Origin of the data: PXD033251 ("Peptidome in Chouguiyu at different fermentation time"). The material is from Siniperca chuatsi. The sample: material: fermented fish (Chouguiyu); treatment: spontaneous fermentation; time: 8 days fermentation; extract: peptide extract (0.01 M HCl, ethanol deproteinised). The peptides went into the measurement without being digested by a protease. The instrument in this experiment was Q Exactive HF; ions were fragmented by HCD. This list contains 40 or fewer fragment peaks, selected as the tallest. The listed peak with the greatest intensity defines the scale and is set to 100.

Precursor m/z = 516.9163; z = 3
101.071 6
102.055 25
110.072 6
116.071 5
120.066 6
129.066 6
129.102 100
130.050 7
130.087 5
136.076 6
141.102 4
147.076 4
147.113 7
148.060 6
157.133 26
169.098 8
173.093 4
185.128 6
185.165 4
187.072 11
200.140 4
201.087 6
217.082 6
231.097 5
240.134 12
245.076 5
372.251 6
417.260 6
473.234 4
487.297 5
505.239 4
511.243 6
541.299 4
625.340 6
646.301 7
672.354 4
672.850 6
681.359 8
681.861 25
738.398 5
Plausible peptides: {"EKDEEMEQIKRN": "possible, 60%"}
Neutral mass: 1547.727 Da
Peak labels: immonium Q (101.071), a1 (102.055), b2-H2O (240.134), y3 (417.260), prec-NH3+++ (511.243), y10++ (646.301)